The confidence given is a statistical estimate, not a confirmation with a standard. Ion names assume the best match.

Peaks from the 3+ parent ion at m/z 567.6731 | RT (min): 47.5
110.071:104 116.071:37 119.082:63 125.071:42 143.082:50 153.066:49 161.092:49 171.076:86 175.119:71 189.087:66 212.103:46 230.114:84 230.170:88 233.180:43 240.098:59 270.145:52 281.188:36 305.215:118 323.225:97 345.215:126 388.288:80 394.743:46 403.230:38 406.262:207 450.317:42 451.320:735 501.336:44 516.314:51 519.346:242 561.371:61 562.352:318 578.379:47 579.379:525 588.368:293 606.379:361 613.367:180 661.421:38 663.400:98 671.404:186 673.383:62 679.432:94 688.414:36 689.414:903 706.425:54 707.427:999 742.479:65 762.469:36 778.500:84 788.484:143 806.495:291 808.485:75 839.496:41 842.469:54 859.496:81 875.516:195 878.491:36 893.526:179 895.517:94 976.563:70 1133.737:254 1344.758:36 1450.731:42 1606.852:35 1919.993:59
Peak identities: 451.320 is y1 | 579.379 is y2 | 808.485 is y4 | 895.517 is y5 | 406.262 is b1 | 519.346 is b2 | 606.379 is b3 | 707.427 is b4 | 806.495 is b5 | 893.526 is b6 | 561.371 is y2-H2O | 562.352 is y2-NH3 | 663.400 is y3-NH3 | 878.491 is y5-NH3 | 501.336 is b2-H2O | 588.368 is b3-H2O | 689.414 is b4-H2O | 788.484 is b5-H2O | 875.516 is b6-H2O | 578.379 is a3 | 679.432 is a4 | 778.500 is a5 | 161.092 is int ST-CO | 171.076 is int ST-H2O | 189.087 is int ST | 212.103 is int QT-H2O | 230.114 is int QT | 305.215 is whole tag
Call: [+304.2071]-TLSTVSQTQK[+304.2071]
How sure: 0.65
Next best: [+304.2071]-TLSTVSTQQK[+304.2071] (0.10)
These differ by one swap of neighbours.

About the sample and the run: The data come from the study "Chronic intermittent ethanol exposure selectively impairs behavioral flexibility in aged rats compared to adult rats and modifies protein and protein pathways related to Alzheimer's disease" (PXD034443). The specimen is from Rattus norvegicus. The sample was digested using trypsin. Data acquired on Q Exactive HF.